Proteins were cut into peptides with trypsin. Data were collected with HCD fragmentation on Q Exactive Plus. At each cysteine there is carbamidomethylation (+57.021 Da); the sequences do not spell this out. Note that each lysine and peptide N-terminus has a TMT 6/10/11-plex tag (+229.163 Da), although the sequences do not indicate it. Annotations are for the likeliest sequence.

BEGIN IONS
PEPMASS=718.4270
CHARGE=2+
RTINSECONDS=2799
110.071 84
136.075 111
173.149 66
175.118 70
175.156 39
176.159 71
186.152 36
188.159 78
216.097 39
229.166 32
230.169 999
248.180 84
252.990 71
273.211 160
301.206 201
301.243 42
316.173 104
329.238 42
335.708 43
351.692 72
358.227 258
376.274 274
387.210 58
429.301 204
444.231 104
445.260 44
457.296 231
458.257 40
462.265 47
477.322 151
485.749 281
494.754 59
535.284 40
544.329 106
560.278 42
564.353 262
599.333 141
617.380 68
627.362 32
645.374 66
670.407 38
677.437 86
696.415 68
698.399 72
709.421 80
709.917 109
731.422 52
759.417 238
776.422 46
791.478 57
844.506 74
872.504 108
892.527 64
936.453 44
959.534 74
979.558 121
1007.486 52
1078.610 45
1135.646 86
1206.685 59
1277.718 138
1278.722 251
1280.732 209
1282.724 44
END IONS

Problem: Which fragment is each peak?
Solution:
376.274,y1
477.322,y2
564.353,y3
677.437,y4
791.478,y5
892.527,y6
979.558,y7
1135.646,y9
301.206,b1
358.227,b2
457.296,b3
544.329,b4
645.374,b5
759.417,b6
872.504,b7
959.534,b8
627.362,b5-H2O
273.211,a1
429.301,a3
617.380,a5
731.422,a6
844.506,a7
709.421,precursor-H2O 2+
709.917,precursor-NH3 2+
216.097,int. TN
230.169,tag ion

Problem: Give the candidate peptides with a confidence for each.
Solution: AGVSTNISTK (0.99)

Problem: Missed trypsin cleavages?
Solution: Zero missed sites.

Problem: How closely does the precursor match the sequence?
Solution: Theoretical m/z = 718.4297, thus error = -3.7 ppm.

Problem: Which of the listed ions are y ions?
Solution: y1, y2, y3, y4, y5, y6, y7 and y9.

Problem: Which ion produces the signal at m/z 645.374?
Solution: You are looking at b5 at m/z 645.374, which corresponds to the first 5 residues (AGVST), charge 1+.